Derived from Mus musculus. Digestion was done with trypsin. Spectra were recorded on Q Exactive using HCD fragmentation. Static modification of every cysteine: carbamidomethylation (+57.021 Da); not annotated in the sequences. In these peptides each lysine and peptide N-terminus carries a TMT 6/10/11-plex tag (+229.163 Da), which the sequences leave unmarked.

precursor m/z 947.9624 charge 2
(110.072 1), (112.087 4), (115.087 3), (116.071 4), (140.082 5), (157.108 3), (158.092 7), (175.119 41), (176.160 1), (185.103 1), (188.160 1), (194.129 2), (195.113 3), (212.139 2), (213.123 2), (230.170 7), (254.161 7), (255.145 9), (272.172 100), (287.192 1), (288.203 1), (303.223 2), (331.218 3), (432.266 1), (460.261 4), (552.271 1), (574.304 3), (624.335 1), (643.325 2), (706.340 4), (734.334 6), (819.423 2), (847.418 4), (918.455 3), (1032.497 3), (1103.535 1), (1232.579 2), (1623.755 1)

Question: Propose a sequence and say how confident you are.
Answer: TENCIANAEYIDPR, probability 99%

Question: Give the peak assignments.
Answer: 175.119 (y1) | 272.172 (y2) | 331.218 (b1) | 460.261 (b2) | 574.304 (b3) | 734.334 (b4) | 847.418 (b5) | 918.455 (b6) | 1032.497 (b7) | 1103.535 (b8) | 1232.579 (b9) | 1623.755 (b12) | 157.108 (y1-H2O) | 158.092 (y1-NH3) | 254.161 (y2-H2O) | 255.145 (y2-NH3) | 303.223 (a1) | 432.266 (a2) | 706.340 (a4) | 819.423 (a5) | 112.087 (Imm-R-NH3) | 230.170 (tag ion)

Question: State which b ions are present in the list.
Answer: b1, b2, b3, b4, b5, b6, b7, b8, b9 and b12.

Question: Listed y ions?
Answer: y1 and y2.